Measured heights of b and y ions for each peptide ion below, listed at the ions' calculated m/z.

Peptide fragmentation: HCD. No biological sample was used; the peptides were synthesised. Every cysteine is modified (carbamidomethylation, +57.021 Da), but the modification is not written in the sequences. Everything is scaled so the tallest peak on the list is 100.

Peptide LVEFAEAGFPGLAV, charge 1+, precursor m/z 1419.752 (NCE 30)
- {189.123, 4%} y2+
- {213.160, 9%} b2+
- {342.202, 15%} b3+
- {456.282, 100%} y5+
- {489.271, 10%} b4+
- {560.308, 11%} b5+
- {603.350, 19%} y6+
- {689.350, 10%} b6+
- {760.388, 11%} b7+
- {817.409, 31%} b8+
- {964.477, 12%} b9+

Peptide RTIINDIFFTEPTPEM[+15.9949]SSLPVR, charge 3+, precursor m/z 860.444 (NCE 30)
- {175.119, 17%} y1+
- {371.240, 39%} y3+
- {413.743, 13%} b7++
- {487.277, 12%} b8++
- {516.263, 84%} y9++
- {566.787, 11%} y10++
- {615.313, 52%} y11++
- {658.388, 11%} y6+
- {713.394, 58%} b6+
- {805.424, 18%} y7+
- {826.478, 85%} b7+
- {934.466, 9%} y8+
- {973.547, 76%} b8+
- {1031.519, 62%} y9+
- {1120.615, 21%} b9+
- {1132.567, 11%} y10+
- {1221.663, 9%} b10+
- {1229.620, 100%} y11+
- {1350.705, 70%} b11+
- {1358.662, 14%} y12+
- {1459.710, 11%} y13+

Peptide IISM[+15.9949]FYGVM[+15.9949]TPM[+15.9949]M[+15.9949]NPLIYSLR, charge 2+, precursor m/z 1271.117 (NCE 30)
- {175.119, 19%} y1+
- {227.175, 8%} b2+
- {288.203, 6%} y2+
- {314.207, 6%} b3+
- {375.235, 52%} y3+
- {461.243, 7%} b4+
- {538.298, 100%} y4+
- {608.311, 12%} b5+
- {651.382, 23%} y5+
- {771.375, 7%} b6+
- {828.396, 9%} b7+
- {861.519, 52%} y7+
- {927.464, 12%} b8+
- {975.562, 12%} y8+
- {1074.500, 7%} b9+
- {1175.547, 8%} b10+
- {1366.686, 53%} y11+
- {1467.733, 27%} y12+
- {1614.769, 20%} y13+
- {1770.859, 14%} y15+

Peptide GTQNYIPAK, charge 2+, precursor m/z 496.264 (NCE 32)
- {147.113, 14%} y1+
- {159.076, 8%} b2+
- {218.150, 9%} y2+
- {287.135, 1%} b3+
- {296.179, 1%} y5++
- {315.203, 100%} y3+
- {353.200, 1%} y6++
- {401.178, 1%} b4+
- {417.229, 1%} y7++
- {428.287, 10%} y4+
- {467.753, 1%} y8++
- {564.241, 2%} b5+
- {591.350, 5%} y5+
- {677.325, 1%} b6+
- {705.393, 10%} y6+
- {833.452, 4%} y7+
- {845.415, 1%} b8+

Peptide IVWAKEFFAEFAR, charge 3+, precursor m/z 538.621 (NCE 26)
- {175.119, 3%} y1+
- {197.116, 1%} y3++
- {213.160, 39%} b2+
- {246.156, 3%} y2+
- {261.637, 1%} y4++
- {297.156, 2%} y5++
- {364.211, 1%} b6++
- {370.690, 2%} y6++
- {393.224, 10%} y3+
- {399.239, 2%} b3+
- {437.745, 1%} b7++
- {444.224, 1%} y7++
- {470.276, 1%} b4+
- {508.745, 1%} y8++
- {511.279, 1%} b8++
- {522.267, 11%} y4+
- {546.797, 1%} b9++
- {572.793, 16%} y9++
- {593.304, 13%} y5+
- {598.371, 1%} b5+
- {608.311, 14%} y10++
- {611.319, 1%} b10++
- {684.853, 1%} b11++
- {701.351, 100%} y11++
- {727.414, 1%} b6+
- {740.373, 4%} y6+
- {750.885, 15%} y12++
- {874.482, 2%} b7+
- {887.441, 4%} y7+
- {1016.484, 5%} y8+
- {1021.551, 1%} b8+
- {1092.588, 1%} b9+
- {1144.579, 2%} y9+
- {1215.616, 1%} y10+
- {1221.630, 1%} b10+

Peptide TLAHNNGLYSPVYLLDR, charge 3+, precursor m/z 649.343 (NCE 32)
- {175.119, 24%} y1+
- {202.119, 2%} y3++
- {215.139, 6%} b2+
- {290.146, 6%} y2+
- {354.675, 9%} b7++
- {403.230, 14%} y3+
- {411.217, 3%} b8++
- {423.235, 6%} b4+
- {438.253, 40%} y7++
- {481.769, 5%} y8++
- {516.314, 22%} y4+
- {536.265, 7%} b10++
- {537.278, 6%} b5+
- {584.791, 3%} b11++
- {651.321, 4%} b6+
- {679.377, 91%} y5+
- {708.342, 32%} b7+
- {778.446, 25%} y6+
- {821.426, 56%} b8+
- {875.499, 100%} y7+
- {962.531, 33%} y8+
- {984.490, 15%} b9+
- {1071.522, 13%} b10+
- {1125.594, 19%} y9+
- {1267.643, 3%} b12+